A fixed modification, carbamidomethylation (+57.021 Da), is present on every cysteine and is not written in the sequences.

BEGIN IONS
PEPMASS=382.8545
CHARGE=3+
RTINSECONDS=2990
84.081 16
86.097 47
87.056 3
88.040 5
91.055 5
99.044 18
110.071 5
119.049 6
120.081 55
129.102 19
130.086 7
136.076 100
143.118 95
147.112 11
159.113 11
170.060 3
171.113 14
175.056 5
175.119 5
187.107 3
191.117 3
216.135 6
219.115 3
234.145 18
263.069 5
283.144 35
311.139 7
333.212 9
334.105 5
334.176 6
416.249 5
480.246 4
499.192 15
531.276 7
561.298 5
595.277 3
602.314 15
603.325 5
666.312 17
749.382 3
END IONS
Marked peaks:
147.11 y1+
234.15 y2+
333.21 y3+
480.25 y4+
595.28 y5+
666.31 y6+
171.11 b2+
334.18 b3+
129.10 y1-H2O+
130.09 y1-NH3+
216.14 y2-H2O+
416.25 y4-CH4SO+
531.28 y5-CH4SO+
602.31 y6-CH4SO+
749.38 y7-CH4SO+
143.12 a2+
159.11 int(VS-CO)
187.11 int(VS)
191.12 int(FA-CO)
219.12 int(FA)
263.07 int(DM[Oxidation])
283.14 int(YF-CO)
311.14 int(YF)
334.11 int(ADM[Oxidation])
84.08 imm(K-NH3)
86.10 imm(L/I)
88.04 imm(D)
120.08 imm(F)
136.08 imm(Y)
Candidates:
#1 GIYFADM[Oxidation]VSK (very high)
Formula: C52H79N11O16S
Theoretical neutral mass: 1145.5427 Da
Precursor error: -0.9 ppm
Explained intensity: 88%
Taxon: Homo sapiens

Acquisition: The origin of the sample is Homo sapiens. Experimental condition: method: label-free. Digestion enzyme: trypsin. MS2 fragmentation method: HCD.